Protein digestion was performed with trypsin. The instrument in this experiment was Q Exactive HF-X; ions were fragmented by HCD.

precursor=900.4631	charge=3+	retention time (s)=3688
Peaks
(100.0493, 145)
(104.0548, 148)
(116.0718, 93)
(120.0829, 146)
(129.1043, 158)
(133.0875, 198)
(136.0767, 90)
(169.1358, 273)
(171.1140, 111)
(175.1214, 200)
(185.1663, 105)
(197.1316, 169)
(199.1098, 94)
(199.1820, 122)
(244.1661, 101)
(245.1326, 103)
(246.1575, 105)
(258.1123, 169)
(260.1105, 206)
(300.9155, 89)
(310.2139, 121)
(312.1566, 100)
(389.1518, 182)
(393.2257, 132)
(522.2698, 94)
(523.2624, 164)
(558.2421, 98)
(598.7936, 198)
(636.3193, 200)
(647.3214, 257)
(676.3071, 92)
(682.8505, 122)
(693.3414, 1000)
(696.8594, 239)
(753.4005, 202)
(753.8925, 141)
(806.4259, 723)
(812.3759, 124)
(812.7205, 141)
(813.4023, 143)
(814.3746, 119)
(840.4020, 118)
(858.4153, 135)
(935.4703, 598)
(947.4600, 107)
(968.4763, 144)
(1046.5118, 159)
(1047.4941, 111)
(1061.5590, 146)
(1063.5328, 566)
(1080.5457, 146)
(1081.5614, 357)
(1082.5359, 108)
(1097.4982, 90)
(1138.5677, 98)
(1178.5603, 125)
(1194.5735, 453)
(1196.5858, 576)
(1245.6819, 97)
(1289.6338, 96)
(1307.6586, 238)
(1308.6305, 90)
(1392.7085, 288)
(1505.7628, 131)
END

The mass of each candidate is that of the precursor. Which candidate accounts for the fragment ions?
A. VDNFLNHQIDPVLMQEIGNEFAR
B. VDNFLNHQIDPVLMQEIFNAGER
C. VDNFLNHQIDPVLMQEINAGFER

Option A: VDNFLNHQIDPVLMQEIGNEFAR. Matched b and y ion counts: 20 for A, 18 for B and 18 for C.

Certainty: 0.99
Ions assigned:
693.3414  y6
806.4259  y7
935.4703  y8
1196.5858  b10
1063.5328  y9
1194.5735  y10
1081.5614  b9
1392.7085  b12
169.1358  internal PV-CO
647.3214  b11^2
696.8594  b12^2
1307.6586  y11
260.1105  internal MQ
753.4005  b13^2
636.3193  y5
175.1214  y1
598.7936  b10^2
389.1518  internal MQE
197.1316  internal PV
258.1123  internal QE
523.2624  y9-H2O^2
1046.5118  y9-NH3
104.0548  Imm-M
120.0829  Imm-F
1080.5457  b19-H2O^2
968.4763  b8
393.2257  y3
1178.5603  b10-H2O
310.2139  internal PVL
840.4020  b7
171.1140  internal IG
246.1575  y2
245.1326  internal LM
1289.6338  y11-H2O
522.2698  y4
676.3071  y6-NH3